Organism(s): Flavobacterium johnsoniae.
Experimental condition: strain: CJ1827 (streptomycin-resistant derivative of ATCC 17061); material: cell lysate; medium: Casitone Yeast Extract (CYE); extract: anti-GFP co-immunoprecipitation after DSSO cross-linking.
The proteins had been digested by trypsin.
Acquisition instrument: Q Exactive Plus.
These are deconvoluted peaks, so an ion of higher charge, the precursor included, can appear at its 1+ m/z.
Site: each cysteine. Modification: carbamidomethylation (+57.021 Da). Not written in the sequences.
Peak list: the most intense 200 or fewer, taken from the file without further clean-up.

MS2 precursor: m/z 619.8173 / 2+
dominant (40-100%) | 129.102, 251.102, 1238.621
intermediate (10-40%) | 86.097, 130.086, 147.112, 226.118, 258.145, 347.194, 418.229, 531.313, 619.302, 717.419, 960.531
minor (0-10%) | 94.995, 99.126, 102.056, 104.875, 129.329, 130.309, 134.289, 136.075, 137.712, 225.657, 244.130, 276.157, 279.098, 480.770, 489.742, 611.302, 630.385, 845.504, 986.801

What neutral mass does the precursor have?
The neutral mass is 1237.620 Da, from (m/z − 1.00728) × 2.

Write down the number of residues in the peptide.
It contains 11 residues.

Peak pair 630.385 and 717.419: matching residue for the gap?
The residue matching the gap of 87.034 is serine (S), residue mass 87.032.

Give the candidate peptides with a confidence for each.
  DYDKSVIAAEK | 0.99

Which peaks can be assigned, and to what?
86.097: L/I immonium; 102.056: E immonium; 129.102: y1-H2O+; 130.086: y1-NH3+; 136.075: Y immonium; 147.112: y1+; 244.130: DK internal; 251.102: a2+; 258.145: y2-H2O+; 276.157: y2+; 279.098: b2+; 347.194: y3+; 418.229: y4+; 480.770: y9++; 531.313: y5+; 611.302: prec-NH3++; 630.385: y6+; 717.419: y7+; 845.504: y8+; 960.531: y9+; 1238.621: prec+

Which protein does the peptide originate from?
Tetratricopeptide repeat-containing protein (SAMN05444388_10615, A0A1M5PRA7), residues 847 to 857.

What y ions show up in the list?
y1, y2, y3, y4, y5, y6, y7, y8 and y9.

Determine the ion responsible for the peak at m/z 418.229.
At m/z 418.229 the ion is y4+, which denotes the last 4 residues (AAEK), charge 1+.